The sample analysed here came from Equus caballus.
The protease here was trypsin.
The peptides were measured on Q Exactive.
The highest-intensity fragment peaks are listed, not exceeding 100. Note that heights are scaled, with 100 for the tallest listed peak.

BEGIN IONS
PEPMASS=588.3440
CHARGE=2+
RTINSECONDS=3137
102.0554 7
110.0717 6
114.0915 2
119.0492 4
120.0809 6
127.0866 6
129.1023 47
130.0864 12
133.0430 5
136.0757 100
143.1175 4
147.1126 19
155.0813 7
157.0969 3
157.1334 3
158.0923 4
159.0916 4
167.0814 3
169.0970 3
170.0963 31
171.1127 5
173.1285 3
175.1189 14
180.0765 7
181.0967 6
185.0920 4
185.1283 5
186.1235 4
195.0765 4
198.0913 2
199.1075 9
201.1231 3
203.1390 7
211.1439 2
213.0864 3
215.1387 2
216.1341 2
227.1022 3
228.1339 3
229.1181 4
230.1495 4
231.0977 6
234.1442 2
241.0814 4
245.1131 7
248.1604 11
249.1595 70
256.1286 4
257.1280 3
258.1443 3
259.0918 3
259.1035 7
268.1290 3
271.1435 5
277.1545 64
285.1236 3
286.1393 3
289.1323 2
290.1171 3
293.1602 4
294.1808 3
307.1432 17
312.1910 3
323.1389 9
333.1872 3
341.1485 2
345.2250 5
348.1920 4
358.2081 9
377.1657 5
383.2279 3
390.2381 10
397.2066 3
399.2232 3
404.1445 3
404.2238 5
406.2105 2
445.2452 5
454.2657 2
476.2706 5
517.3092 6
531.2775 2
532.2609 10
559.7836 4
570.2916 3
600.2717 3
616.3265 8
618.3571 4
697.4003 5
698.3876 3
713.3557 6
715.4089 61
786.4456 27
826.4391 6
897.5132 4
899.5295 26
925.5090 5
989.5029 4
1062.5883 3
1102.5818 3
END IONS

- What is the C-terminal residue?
  The residue is arginine (R).

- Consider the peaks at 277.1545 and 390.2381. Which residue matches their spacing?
  Between the peaks lies a gap of 113.0836, matching leucine or isoleucine (L/I), for which the residue mass is 113.0841.

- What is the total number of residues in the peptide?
  The peptide has 11 residues.

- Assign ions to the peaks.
  175.1189 [y1]; 333.1872 [y3]; 404.2238 [y4]; 517.3092 [y5]; 618.3571 [y6]; 715.4089 [y7]; 358.2081 [y7++]; 786.4456 [y8]; 899.5295 [y9]; 1062.5883 [y10]; 277.1545 [b2]; 390.2381 [b3]; 158.0923 [y1-NH3]; 697.4003 [y7-H2O]; 698.3876 [y7-NH3]; 249.1595 [a2]; 157.1334 [int(LA-CO)]; 169.0970 [int(AP)]; 171.1127 [int(PT-CO)]; 181.0967 [int(PT-H2O)]; 185.1283 [int(LA)]; 199.1075 [int(PT)]; 215.1387 [int(TL)]; 294.1808 [int(PTL-H2O)]; 312.1910 [int(PTL)]; 348.1920 [int(YLA)]; 383.2279 [int(LAPT)]; 445.2452 [int(YLAP)]; 454.2657 [int(PTLAA)]; 136.0757 [imm. Y]

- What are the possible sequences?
  LYLAPTLAASR [99%]

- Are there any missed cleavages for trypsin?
  The peptide contains none.

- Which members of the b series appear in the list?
  b2 and b3.